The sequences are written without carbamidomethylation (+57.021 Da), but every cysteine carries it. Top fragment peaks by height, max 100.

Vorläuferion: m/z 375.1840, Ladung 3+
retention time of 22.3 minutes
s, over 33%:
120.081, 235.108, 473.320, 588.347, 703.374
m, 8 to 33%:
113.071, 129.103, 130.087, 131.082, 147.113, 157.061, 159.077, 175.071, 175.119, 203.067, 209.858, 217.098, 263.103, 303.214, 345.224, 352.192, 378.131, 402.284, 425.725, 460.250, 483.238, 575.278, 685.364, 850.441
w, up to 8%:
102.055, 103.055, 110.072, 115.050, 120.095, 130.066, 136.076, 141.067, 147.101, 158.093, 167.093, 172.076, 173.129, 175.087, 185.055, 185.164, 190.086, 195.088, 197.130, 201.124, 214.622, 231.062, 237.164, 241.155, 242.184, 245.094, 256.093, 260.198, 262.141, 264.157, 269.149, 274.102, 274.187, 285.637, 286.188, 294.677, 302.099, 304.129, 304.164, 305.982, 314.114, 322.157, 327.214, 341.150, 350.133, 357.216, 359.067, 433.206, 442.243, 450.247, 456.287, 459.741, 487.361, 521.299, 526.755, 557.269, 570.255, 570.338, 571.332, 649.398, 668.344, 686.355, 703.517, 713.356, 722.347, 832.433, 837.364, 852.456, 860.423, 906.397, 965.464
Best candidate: ASDFDDAVRK
Reliability: 0.99
Could also be: none
Elemental formula: C47H74N14O18 | Error: -0.3 ppm | Bonds covered: 9 of 9 | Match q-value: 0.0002 | Protein: Aldehyde-alcohol dehydrogenase (adhE1, Q184F6) | Taxon: Clostridioides difficile | Measured neutral mass: 1122.530 Da | Order taken from the database: none
Ion assignments: 120.081 (imm F) | 129.103 (y(1)-H2O) | 130.087 (y(1)-NH3) | 131.082 (a(2)) | 141.067 (b(2)-H2O) | 147.113 (y(1)) | 159.077 (b(2)) | 175.071 (int. SD-CO) | 185.055 (int. SD-H2O) | 203.067 (int. SD) | 231.062 (int. DD) | 235.108 (int. DF-CO) | 237.164 (y(4)++) | 256.093 (b(3)-H2O) | 263.103 (int. DF) | 274.102 (b(3)) | 286.188 (y(2)-NH3) | 294.677 (y(5)++) | 302.099 (int. DDA) | 303.214 (y(2)) | 327.214 (int. AVR) | 350.133 (int. SDF) | 352.192 (y(6)++) | 378.131 (int. DFD) | 402.284 (y(3)) | 425.725 (y(7)++) | 442.243 (int. DAVR) | 473.320 (y(4)) | 483.238 (y(8)++) | 526.755 (y(9)++) | 570.338 (y(5)-H2O) | 588.347 (y(5)) | 685.364 (y(6)-H2O) | 703.374 (y(6)) | 832.433 (y(7)-H2O) | 850.441 (y(7)) | 965.464 (y(8))

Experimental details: The analysed material came from Clostridioides difficile 630. Conditions of this sample: strain: 630; material: spores; extract: total spore proteins, urea 8 M. The proteins were cleaved with trypsin. Instrument and fragmentation method: Q Exactive HF, HCD.